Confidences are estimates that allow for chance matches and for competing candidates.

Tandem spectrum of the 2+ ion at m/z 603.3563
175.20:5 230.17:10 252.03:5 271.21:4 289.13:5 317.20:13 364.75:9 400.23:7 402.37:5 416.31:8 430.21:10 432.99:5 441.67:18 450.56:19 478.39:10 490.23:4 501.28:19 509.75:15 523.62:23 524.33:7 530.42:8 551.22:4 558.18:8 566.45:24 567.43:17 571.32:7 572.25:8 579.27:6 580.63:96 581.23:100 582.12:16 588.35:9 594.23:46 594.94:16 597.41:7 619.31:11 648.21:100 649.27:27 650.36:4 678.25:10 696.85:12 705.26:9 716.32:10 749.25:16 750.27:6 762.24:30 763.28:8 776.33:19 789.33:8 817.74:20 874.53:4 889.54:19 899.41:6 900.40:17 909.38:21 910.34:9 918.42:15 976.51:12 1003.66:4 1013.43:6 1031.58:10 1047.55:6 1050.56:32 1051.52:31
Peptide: [+229.1629]-SLATNTTLR (prob. 0.99)
Mods: a TMT 6/10/11-plex tag on the N-terminus
Chemical formula: C48[13C]4H93N14[15N]O17
Monoisotopic mass: 1204.6978 Da
Precursor error: +0.2 ppm
Matched intensity: 21%
Cleavages seen: 6 of 8
Source protein: Ubiquitinconjugating enzyme subfamily protein (PAPYR_6789, A0ABQ8UK41)
Location: 1136-1144
Species: Paratrimastix pyriformis
Order taken from the database: T4-N5
Ion assignments: 175.20 -> y1 +R, 490.23 -> y4 +TTL, 705.26 -> y6 +TN, 776.33 -> y7 +A, 889.54 -> y8 +L, 317.20 -> b1 +[+229.1629]-S, 430.21 -> b2 +L, 501.28 -> b3 +A, 716.32 -> b5 +TN, 918.42 -> b7 +TT, 1031.58 -> b8 +L, 271.21 -> y2-NH3, 900.40 -> b7-H2O, 1013.43 -> b8-H2O, 289.13 -> a1, 402.37 -> a2, 1003.66 -> a8, 594.23 -> precursor-H2O++

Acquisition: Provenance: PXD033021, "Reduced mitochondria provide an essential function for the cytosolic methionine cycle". The sample material stems from Paratrimastix pyriformis. Sample conditions: material: cells; tmt channels: differential centrifugation subcellular fractions (LOPIT). Protease: trypsin. MS/MS on Orbitrap Fusion, fragmentation by CID. Fragment masses are of low resolution, good to about 0.5 m/z.